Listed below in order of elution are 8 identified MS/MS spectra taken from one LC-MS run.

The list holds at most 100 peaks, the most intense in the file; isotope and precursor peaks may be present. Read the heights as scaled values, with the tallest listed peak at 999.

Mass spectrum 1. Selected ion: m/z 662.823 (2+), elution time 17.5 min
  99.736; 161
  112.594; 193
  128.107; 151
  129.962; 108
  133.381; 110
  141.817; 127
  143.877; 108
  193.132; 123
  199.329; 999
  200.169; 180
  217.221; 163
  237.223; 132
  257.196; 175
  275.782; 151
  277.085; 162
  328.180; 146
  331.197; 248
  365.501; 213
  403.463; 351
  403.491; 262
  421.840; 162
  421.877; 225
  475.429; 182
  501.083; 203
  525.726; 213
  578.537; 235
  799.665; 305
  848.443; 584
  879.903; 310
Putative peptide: M(ox)ESLGSTSGKPSK
Posterior probability: 0.90
Interpreted peaks: b2 277.085; y3 331.197; y9 848.443

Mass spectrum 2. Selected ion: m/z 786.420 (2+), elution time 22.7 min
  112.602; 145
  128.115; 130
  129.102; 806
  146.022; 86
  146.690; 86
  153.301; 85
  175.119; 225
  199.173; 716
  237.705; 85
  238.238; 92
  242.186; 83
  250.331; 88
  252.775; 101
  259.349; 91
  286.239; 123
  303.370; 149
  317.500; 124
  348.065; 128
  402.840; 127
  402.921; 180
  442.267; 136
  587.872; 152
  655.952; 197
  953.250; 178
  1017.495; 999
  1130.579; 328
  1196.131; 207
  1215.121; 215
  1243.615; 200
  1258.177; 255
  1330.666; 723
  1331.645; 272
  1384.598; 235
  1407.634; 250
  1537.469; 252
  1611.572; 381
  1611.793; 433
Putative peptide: LKAEIAQEQEEKR
Posterior probability: 0.90
Interpreted peaks: y1 175.119; b2 242.186; b4 442.267; y8 1017.495; y9 1130.579; y11 1330.666

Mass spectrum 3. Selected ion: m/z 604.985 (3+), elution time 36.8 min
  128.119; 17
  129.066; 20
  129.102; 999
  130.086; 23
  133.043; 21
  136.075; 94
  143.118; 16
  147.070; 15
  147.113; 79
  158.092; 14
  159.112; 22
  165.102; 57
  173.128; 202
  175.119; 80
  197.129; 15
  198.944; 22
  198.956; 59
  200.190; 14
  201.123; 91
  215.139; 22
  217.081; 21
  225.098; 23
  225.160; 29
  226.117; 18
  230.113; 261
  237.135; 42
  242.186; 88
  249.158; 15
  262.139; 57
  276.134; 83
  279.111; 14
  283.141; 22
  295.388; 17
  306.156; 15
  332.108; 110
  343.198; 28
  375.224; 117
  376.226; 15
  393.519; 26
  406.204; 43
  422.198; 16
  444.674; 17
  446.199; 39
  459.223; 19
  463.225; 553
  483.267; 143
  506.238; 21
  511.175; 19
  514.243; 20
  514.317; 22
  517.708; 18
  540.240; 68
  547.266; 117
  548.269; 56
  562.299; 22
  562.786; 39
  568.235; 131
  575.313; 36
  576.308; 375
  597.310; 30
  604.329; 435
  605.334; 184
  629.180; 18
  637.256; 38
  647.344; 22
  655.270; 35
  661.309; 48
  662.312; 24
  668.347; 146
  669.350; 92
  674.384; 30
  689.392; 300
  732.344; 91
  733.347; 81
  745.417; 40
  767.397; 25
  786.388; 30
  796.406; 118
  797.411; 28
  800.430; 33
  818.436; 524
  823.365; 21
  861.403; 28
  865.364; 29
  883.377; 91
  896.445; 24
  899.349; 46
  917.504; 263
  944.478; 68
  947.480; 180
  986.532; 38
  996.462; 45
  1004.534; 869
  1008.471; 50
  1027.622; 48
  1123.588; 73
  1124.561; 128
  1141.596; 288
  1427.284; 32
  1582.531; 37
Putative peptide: LKSEDVHSVELIGGSSR
Posterior probability: 0.98
Interpreted peaks: y1-NH3 158.092; y1 175.119; internal-SE 217.081; internal-HS 225.098; b2-NH3 225.160; internal-VH 237.135; b2 242.186; internal-SED 332.108; y4 406.204; y5-NH3 446.199; y5 463.225; y11-H2O^2 562.299; b10^2 562.786; y6 576.308; y7 689.392; b15-H2O^2 767.397; y15^2 786.388; y8-H2O 800.430; y8 818.436; b8 896.445; y9 917.504; y10-H2O 986.532; y10 1004.534; y11-H2O 1123.588; b10 1124.561; y11 1141.596

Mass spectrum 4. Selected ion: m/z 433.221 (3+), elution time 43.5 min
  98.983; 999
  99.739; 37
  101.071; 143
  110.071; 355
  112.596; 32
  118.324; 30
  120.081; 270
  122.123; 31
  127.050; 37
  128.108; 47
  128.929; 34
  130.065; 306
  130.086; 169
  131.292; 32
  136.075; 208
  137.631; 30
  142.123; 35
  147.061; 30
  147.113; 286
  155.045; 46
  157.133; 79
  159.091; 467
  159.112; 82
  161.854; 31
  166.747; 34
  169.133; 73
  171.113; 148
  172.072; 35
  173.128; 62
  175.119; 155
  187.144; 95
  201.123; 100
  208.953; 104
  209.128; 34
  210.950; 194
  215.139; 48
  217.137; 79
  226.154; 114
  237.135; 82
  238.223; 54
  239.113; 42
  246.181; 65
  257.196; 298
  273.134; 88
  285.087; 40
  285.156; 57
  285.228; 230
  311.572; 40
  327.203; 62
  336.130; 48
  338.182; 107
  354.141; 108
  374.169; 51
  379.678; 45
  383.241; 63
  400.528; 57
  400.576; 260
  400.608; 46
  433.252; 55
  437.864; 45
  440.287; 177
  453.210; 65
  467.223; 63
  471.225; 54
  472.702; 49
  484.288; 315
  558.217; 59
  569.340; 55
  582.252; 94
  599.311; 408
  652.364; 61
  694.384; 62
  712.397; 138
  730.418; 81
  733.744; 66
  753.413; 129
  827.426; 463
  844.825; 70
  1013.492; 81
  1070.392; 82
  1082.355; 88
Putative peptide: LGNWDLDTHVK
Posterior probability: 0.99
Interpreted peaks: imm H 110.071; y1-NH3 130.086; y1 147.113; imm W 159.091; b2 171.113; y2 246.181; b3 285.156; internal-DTH-H2O 336.130; internal-THV 338.182; internal-DTH 354.141; y3 383.241; internal-DTHV 453.210; internal-LDTH 467.223; y4 484.288; y5 599.311; y6-H2O 694.384; y6 712.397; y7 827.426

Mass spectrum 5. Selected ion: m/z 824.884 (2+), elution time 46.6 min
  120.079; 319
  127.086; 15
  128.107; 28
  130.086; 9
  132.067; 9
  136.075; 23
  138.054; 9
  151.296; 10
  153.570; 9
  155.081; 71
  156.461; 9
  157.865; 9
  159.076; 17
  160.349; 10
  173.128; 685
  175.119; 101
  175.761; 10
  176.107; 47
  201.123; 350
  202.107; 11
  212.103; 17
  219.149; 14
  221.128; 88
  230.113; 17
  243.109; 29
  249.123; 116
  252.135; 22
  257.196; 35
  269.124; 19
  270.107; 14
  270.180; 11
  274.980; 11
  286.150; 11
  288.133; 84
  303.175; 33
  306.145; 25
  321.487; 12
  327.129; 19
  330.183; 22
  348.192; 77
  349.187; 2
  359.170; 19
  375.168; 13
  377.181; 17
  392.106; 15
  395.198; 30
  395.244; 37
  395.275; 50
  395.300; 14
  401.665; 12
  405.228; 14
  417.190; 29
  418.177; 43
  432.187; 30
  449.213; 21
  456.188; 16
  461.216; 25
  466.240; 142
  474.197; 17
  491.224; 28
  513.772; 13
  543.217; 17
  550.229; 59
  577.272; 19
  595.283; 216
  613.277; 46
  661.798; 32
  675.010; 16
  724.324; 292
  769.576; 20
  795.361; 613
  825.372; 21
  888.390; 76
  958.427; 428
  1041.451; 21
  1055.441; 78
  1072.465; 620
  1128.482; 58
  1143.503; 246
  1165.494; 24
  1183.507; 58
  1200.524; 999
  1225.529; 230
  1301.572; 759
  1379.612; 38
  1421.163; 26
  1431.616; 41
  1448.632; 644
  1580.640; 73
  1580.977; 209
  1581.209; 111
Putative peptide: TVFTGANYAEEYQR
Posterior probability: 0.99
Interpreted peaks: imm F 120.079; imm Y 136.075; internal-TG 159.076; a2 173.128; y1 175.119; b2 201.123; internal-TGA-H2O 212.103; internal-FT-CO 221.128; internal-TGA 230.113; internal-GAN 243.109; internal-FT 249.123; y2-NH3 286.150; internal-FTG-H2O 288.133; y2 303.175; internal-FTG 306.145; b3-H2O 330.183; b3 348.192; internal-FTGA 377.181; y3-NH3 449.213; y3 466.240; y4-H2O 577.272; y4 595.283; y5 724.324; y6 795.361; y7 958.427; y8-NH3 1055.441; y8 1072.465; y9 1143.503; y10 1200.524; y11 1301.572; y12-NH3 1431.616; y12 1448.632

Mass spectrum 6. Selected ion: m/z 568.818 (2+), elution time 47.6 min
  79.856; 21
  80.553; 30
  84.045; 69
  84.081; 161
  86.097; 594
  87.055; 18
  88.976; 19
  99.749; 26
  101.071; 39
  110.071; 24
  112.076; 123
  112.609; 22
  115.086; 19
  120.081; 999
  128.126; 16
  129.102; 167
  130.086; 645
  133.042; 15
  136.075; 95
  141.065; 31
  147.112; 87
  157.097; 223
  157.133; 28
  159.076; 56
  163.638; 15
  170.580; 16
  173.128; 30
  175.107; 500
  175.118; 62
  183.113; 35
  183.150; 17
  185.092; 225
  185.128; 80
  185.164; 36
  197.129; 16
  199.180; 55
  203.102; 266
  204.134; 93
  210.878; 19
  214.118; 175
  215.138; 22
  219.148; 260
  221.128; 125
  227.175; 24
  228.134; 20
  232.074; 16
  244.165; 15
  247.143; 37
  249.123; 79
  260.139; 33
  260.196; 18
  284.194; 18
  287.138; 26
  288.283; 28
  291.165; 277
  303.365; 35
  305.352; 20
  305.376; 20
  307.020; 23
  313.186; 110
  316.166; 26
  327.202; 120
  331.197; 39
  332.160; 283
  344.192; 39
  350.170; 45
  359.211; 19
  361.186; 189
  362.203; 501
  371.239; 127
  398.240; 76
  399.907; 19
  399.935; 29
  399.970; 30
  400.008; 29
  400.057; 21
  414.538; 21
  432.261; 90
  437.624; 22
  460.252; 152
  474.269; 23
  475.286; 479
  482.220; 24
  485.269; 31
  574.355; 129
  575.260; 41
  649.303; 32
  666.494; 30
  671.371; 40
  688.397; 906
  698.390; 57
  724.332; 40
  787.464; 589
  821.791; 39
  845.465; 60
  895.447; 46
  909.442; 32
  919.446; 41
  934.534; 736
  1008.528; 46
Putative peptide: TTFVNVIASGK
Posterior probability: 0.99
Interpreted peaks: imm K-NH3 84.081; imm L/I 86.097; imm N 87.055; imm F 120.081; y1-H2O 129.102; y1-NH3 130.086; internal-AS-H2O 141.065; y1 147.112; internal-IA-CO 157.133; internal-AS 159.076; a2 175.107; b2-H2O 185.092; internal-IA 185.128; b2 203.102; y2 204.134; internal-VN 214.118; internal-FV-CO 219.148; internal-TF-CO 221.128; internal-FV 247.143; internal-TF 249.123; internal-VIA 284.194; y3 291.165; internal-VNV 313.186; internal-NVI 327.202; b3-H2O 332.160; y4-H2O 344.192; b3 350.170; internal-FVN 361.186; y4 362.203; internal-NVIA 398.240; internal-FVNV 460.252; y5 475.286; y6 574.355; y7-NH3 671.371; y7 688.397; y8 787.464; y9 934.534

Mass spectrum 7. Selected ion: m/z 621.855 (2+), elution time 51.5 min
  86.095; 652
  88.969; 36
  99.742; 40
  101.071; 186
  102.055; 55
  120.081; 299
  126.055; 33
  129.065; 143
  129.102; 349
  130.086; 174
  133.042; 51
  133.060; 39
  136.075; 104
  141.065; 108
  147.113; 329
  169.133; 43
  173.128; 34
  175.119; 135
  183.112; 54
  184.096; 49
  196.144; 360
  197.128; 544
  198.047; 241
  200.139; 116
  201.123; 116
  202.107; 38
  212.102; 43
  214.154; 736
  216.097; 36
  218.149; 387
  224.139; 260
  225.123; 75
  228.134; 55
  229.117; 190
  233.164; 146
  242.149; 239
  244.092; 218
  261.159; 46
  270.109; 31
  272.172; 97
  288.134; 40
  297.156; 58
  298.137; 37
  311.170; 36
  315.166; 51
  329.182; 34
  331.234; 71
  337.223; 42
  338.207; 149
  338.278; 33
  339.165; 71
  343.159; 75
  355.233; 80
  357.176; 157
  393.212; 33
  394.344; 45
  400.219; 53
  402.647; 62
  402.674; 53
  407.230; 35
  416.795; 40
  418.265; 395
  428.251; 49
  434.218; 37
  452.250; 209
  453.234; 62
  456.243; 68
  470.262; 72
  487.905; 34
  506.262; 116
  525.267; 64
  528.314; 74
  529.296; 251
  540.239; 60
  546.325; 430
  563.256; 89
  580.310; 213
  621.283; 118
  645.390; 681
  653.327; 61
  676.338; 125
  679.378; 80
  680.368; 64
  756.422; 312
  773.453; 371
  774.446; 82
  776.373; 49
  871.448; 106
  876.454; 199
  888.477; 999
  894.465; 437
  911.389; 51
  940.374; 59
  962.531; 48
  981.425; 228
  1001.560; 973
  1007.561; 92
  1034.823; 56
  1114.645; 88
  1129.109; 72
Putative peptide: QLLDQVQSIAK
Posterior probability: 0.99
Interpreted peaks: imm L/I 86.095; a1 101.071; y1-H2O 129.102; y1-NH3 130.086; y1 147.113; y2-H2O 200.139; y2-NH3 201.123; a2 214.154; internal-QS 216.097; y2 218.149; b2-H2O 224.139; b2-NH3 225.123; internal-QV 228.134; internal-LD 229.117; b2 242.149; internal-DQ 244.092; internal-VQS-H2O 297.156; internal-QSI-H2O 311.170; internal-VQS 315.166; internal-QSI 329.182; y3 331.234; b3-H2O 337.223; b3-NH3 338.207; internal-DQV 343.159; b3 355.233; internal-LDQ 357.176; internal-QSIA 400.219; y4 418.265; internal-VQSI 428.251; b4-H2O 452.250; b4-NH3 453.234; internal-LDQV 456.243; b4 470.262; y5-H2O 528.314; y5-NH3 529.296; y5 546.325; b5-H2O 580.310; y6 645.390; b6-H2O 679.378; y7-NH3 756.422; y7 773.453; y8-NH3 871.448; y8 888.477; b8-H2O 894.465; y9 1001.560; y10 1114.645

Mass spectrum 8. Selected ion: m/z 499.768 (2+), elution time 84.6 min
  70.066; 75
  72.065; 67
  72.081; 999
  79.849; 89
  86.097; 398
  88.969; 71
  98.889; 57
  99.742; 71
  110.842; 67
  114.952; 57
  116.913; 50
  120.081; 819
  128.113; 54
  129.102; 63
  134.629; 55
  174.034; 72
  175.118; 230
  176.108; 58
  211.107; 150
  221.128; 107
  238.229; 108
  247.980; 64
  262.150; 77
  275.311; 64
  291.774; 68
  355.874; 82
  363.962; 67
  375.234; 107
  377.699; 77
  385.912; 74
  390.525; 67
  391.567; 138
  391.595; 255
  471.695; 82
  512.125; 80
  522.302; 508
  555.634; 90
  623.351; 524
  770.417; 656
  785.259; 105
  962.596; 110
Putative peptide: (ac)-SVFTFLSR
Posterior probability: 0.99
Interpreted peaks: imm V 72.081; imm L/I 86.097; imm F 120.081; y1 175.118; b2-H2O 211.107; y2 262.150; y3 375.234; y4 522.302; y5 623.351; y6 770.417

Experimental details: The sample was obtained from Schistosoma mansoni. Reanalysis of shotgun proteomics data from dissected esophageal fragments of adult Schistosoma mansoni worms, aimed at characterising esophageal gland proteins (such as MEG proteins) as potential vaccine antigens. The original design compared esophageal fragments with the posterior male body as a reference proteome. The proteins were cleaved with trypsin. The instrument in this experiment was Q Exactive HF.